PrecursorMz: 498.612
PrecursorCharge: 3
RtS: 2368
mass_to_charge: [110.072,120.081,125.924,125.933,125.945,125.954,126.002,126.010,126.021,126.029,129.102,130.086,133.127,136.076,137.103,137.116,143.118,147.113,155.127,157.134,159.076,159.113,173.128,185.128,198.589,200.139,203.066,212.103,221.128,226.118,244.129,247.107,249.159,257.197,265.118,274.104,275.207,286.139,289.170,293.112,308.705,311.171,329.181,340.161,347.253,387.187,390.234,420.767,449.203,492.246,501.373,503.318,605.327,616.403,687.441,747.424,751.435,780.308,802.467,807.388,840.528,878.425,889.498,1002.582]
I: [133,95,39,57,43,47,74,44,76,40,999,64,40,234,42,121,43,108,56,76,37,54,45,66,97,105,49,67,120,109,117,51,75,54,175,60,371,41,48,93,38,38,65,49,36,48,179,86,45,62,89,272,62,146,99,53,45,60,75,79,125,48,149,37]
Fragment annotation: 129.102 y1-H2O, 130.086 y1-NH3, 136.076 immonium Y, 147.113 y1, 200.139 b2, 257.197 y2-H2O, 274.104 internal SDA, 275.207 y2, 308.705 y5^2, 311.171 b3-H2O, 329.181 b3, 387.187 internal LSDA, 390.234 y3, 492.246 b4, 503.318 y4, 605.327 b5, 616.403 y5, 687.441 y6, 802.467 y7, 807.388 b7, 878.425 b8, 889.498 y8, 1002.582 y9
Peptide: AKEYLSDALLDKK (prob. 99%)
Modifications: none
Elemental formula: C67H112N16O22
Bond coverage: 11 of 12
Protein: Kinase D-interacting substrate of 220 kDa (KIDINS220, Q9ULH0)
Species: Homo sapiens
Order not shown by the fragments: A1-K2

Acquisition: Sample species: Homo sapiens. Sample details: strain: DG75; material: Burkitt lymphoma cells; extract: phosphotyrosine enrichment; method: Q Exactive LC-MS/MS. Proteolytic enzyme: trypsin. Note that fragmentation was by HCD.